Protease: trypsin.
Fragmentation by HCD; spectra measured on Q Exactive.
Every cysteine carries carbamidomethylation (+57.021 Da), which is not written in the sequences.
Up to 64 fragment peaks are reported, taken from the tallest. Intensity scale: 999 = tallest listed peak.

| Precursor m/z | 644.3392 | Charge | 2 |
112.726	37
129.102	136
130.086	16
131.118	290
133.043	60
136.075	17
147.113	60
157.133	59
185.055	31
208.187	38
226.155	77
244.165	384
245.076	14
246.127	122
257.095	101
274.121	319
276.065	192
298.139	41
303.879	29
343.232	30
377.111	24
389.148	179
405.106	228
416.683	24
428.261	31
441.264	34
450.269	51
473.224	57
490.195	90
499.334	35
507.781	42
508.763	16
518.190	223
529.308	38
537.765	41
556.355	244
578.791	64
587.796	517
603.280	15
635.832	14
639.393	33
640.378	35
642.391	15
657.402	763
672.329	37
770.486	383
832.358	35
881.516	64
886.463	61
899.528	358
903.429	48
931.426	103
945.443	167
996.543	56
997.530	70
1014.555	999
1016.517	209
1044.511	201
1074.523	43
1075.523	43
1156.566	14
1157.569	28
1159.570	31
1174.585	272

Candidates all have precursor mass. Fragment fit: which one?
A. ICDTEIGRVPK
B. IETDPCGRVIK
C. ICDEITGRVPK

C

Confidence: confident
Labelled peaks: 129.102 (y1-H2O), 130.086 (y1-NH3), 133.043 (immonium C(cam)), 147.113 (y1), 226.155 (y2-H2O), 244.165 (y2), 245.076 (int. DE), 246.127 (a2), 274.121 (b2), 276.065 (int. CD), 343.232 (y3), 389.148 (b3), 405.106 (int. CDE), 428.261 (int. ITGR), 441.264 (y8-H2O^2+), 450.269 (y8^2+), 473.224 (b8^2+), 490.195 (a4), 499.334 (y4), 507.781 (y9^2+), 518.190 (b4), 556.355 (y5), 578.791 (y10-H2O^2+), 587.796 (y10^2+), 639.393 (y6-H2O), 640.378 (y6-NH3), 657.402 (y6), 770.486 (y7), 881.516 (y8-H2O), 899.528 (y8), 945.443 (b8), 996.543 (y9-H2O), 997.530 (y9-NH3), 1014.555 (y9), 1016.517 (a9), 1044.511 (b9), 1156.566 (y10-H2O), 1157.569 (y10-NH3), 1174.585 (y10)